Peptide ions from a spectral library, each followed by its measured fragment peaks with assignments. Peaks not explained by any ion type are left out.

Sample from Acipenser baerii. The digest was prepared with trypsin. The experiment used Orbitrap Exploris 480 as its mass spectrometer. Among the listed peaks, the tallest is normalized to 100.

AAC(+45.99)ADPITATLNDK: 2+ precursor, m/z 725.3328
(1285.581,15%) b13-H2O
(1087.568,27%) y10
(972.537,100%) y9
(875.477,19%) y8
(762.397,38%) y7
(661.357,17%) y6
(590.317,17%) y5
(407.106,10%) int. AC(+45.99)AD
(376.184,11%) y3
(336.068,33%) int. C(+45.99)AD
(292.078,27%) b3
(147.113,19%) y1
(115.086,20%) a2
Estimated confidence: probable

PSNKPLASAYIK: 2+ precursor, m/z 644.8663
(1288.727,33%) precursor
(1191.672,12%) y11
(1142.617,4%) b11
(1104.640,8%) y10
(1029.537,17%) b10
(1012.515,3%) b10-NH3
(1001.545,6%) a10
(990.598,11%) y9
(866.472,13%) b9
(862.504,100%) y8
(844.490,5%) y8-H2O
(765.450,5%) y7
(652.367,8%) y6
(636.359,4%) precursor-NH3++
(603.314,16%) int. PLASAY
(581.329,8%) y5
(494.298,4%) y4
(440.250,5%) int. PLASA
(427.230,13%) b4
(423.260,6%) y3
(330.177,5%) int. SNK
(299.135,11%) b3
(281.128,10%) b3-H2O
(260.197,9%) y2
(243.145,11%) int. NK
(185.090,7%) b2
(167.081,3%) b2-H2O
(157.097,6%) a2
(147.113,16%) y1
(136.076,10%) imm(Y)
(129.102,33%) y1-H2O
Estimated confidence: secure

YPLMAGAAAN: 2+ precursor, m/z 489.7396
(775.378,10%) b8
(747.382,6%) a8
(704.345,15%) b7
(676.349,10%) a7
(633.307,7%) b6
(541.281,11%) int. PLMAGA
(505.249,4%) b4
(470.243,5%) int. PLMAG
(413.223,6%) int. PLMA
(374.209,6%) b3
(342.183,11%) int. PLM
(261.121,5%) b2
(211.144,9%) int. PL
(204.098,12%) y2
(187.072,15%) y2-NH3
(136.075,7%) imm(Y)
(133.061,100%) y1
(116.034,4%) y1-NH3
Estimated confidence: secure

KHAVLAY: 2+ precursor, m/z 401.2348
(620.389,32%) b6
(592.393,26%) a6
(436.266,12%) b4
(421.255,7%) int. HAVL
(337.200,13%) b3
(308.171,9%) int. HAV
(284.199,4%) int. AVL
(253.119,27%) y2
(209.104,8%) int. HA
(185.129,6%) int. LA
(182.082,100%) y1
(171.114,4%) int. AV
(136.075,52%) imm(Y)
(110.072,13%) imm(H)
Estimated confidence: secure